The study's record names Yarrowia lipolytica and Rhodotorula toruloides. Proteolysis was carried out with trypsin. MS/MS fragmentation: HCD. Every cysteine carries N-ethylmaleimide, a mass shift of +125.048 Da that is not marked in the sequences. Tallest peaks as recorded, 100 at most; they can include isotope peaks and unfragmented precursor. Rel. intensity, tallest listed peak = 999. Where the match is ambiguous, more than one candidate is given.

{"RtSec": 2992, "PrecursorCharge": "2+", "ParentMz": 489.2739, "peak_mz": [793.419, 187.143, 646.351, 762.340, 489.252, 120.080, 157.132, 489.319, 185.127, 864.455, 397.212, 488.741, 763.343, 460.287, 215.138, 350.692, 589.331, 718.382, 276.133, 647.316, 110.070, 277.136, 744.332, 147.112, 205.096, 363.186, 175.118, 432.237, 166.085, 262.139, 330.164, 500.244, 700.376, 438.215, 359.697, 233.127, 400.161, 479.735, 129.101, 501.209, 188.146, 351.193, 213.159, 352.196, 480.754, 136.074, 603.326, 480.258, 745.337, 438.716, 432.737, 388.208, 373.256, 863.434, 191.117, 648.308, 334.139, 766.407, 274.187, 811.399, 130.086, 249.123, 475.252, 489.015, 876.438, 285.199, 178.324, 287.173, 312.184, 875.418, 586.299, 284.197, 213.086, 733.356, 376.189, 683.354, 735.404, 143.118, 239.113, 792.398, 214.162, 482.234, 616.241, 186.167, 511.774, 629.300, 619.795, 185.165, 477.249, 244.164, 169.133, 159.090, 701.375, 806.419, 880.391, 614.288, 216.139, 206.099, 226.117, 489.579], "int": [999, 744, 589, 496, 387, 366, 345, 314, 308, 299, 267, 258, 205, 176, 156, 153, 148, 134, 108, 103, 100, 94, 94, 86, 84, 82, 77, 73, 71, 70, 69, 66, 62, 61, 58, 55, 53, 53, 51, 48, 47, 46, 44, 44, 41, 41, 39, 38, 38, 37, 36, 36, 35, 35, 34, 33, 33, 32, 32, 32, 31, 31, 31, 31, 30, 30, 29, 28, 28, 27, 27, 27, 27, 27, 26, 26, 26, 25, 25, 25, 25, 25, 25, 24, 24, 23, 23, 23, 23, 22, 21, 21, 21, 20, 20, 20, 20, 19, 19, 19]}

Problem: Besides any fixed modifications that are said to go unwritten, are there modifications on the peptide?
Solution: Negative.

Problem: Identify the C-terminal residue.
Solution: R, that is, arginine.

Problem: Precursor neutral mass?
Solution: A neutral mass of 976.533 Da follows from (m/z − 1.00728) × 2.

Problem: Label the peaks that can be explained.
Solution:
175.12	y1+ +R
274.19	y2+ +V
373.26	y3+ +V
460.29	y4+ +S
589.33	y5+ +E
646.35	y6+ +G
793.42	y7+ +F
397.21	y7++
864.46	y8+ +A
185.13	b2+ +LA
388.21	y7-H2O++
500.24	b5-H2O+
157.13	a2+
205.10	int FG
276.13	int AFG
334.14	int FGE
120.08	F immonium
206.10	int FG iso1

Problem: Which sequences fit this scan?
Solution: LAFGESVVR, probability 0.99